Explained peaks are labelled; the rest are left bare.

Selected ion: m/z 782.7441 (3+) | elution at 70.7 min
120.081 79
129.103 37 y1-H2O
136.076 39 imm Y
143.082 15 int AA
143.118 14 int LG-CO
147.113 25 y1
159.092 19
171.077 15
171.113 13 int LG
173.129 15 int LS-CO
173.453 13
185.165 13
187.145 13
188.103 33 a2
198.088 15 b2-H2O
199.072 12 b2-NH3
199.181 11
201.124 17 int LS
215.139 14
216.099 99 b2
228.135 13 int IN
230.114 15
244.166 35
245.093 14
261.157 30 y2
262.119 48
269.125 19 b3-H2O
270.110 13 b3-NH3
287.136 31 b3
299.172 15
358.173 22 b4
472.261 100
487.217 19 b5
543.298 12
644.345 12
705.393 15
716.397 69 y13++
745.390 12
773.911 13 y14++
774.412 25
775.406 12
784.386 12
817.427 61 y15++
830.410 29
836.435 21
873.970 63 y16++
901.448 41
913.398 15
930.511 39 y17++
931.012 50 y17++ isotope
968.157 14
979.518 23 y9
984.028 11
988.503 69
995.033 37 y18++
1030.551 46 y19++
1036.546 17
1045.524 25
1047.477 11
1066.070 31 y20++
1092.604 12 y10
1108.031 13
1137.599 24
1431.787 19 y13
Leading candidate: NTAAELLSDPELLGKADAYINK - 99%
PTMs: none | Molecular formula: C103H168N26O36 | Calculated monoisotopic mass: 2345.2115 Da | Error: -0.4 ppm | Matched intensity: 54% | Bonds covered: 12 of 21 | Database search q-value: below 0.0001 | Measured neutral mass: 2345.210 Da | Residues the ladder does not order: N1-T2, P10-L12, G14-I20

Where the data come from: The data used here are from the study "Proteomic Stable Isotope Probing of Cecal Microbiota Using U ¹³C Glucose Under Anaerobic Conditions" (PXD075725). Experimental condition: organism: mouse cecal microbiota; treatment: 100% U-13C glucose labelling; medium: deoxygenated M9 medium with 0.3 g/L sodium thioglycolate; setting: anaerobic incubation. The protein sample was treated with trypsin for digestion. How were the spectra acquired? On Orbitrap Fusion Lumos, using HCD.